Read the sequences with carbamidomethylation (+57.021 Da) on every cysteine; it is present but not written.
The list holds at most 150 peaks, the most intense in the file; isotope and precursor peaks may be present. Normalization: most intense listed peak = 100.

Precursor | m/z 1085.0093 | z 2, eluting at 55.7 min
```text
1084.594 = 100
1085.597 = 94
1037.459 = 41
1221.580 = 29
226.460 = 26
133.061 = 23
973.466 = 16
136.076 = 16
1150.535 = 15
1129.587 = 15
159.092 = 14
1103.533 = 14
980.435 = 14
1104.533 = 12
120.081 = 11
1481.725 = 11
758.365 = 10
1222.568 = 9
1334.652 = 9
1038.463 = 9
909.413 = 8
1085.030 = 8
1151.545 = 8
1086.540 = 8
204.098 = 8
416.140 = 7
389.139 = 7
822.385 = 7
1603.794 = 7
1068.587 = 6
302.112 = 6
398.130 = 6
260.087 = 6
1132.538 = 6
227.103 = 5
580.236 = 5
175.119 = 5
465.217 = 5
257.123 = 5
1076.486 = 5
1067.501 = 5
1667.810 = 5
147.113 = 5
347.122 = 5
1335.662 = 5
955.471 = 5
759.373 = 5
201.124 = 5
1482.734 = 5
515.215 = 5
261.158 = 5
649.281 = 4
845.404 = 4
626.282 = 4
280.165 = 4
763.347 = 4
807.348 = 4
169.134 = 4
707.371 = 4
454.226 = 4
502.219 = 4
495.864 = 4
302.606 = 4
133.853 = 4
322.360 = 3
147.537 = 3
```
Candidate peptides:
1. WDSLGEFLALGASLEDM(+15.99)GNK: 99%
PTMs: oxidation on M17
Molecular formula: C95H145N23O33S
Matched intensity: 37%
Bond coverage: 14 of 19
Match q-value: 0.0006
Order taken from the database: W1-D2, G5-E6, S13-E15, M17-G18
Explained peaks:
- 120.081: imm F
- 147.113: y1
- 159.092: imm W
- 201.124: internal-SL
- 261.158: y2
- 302.112: b2
- 389.139: b3
- 465.217: y4
- 580.236: y5
- 758.365: y7-CH4SO
- 759.373: y7-CH4SO iso1
- 845.404: y8-CH4SO
- 909.413: y8
- 980.435: y9
- 1037.459: y10
- 1038.463: y10 iso1
- 1076.486: precursor-NH3(2+)
- 1086.540: y11-CH4SO
- 1132.538: y11-H2O
- 1150.535: y11
- 1151.545: y11 iso1
- 1221.580: y12
- 1334.652: y13
- 1335.662: y13 iso1
- 1481.725: y14
- 1482.734: y14 iso1
- 1603.794: y16-CH4SO
- 1667.810: y16

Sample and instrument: Recorded for this sample: organism: Mycobacterium smegmatis; material: cell lysate immunoprecipitate; treatment: anti-FLAG pull-down; time: 12 h growth. Digestion of the proteins employed trypsin. Mass spectrometer: orbitrap. Fragmentation method: HCD.